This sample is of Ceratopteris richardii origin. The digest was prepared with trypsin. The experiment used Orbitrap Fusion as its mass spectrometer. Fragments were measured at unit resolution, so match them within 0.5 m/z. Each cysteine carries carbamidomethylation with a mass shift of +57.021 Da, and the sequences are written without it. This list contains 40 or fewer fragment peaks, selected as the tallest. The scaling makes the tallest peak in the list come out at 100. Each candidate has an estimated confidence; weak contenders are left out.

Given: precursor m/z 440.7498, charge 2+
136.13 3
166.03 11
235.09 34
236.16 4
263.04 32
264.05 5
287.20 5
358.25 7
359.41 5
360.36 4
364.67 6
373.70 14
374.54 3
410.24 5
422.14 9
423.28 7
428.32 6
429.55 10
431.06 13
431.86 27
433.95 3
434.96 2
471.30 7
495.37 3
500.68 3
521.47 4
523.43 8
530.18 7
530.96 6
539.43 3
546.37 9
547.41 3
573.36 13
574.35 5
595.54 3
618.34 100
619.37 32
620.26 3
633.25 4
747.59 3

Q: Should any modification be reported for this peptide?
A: No modification to report.

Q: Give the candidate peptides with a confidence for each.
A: YVFIPNK (prob. 0.99)

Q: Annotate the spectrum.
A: a2 = 235.09, b2 = 263.04, y3 = 358.25, b3 = 410.24, prec-H2O^2+ = 431.86, y4 = 471.30, b4 = 523.43, y5 = 618.34, y5 M+1 = 619.37

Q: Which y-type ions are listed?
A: y3, y4 and y5.

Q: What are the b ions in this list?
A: b2, b3 and b4.

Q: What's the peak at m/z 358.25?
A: That peak, m/z 358.25, is y3: the last 3 residues (PNK), charge 1+.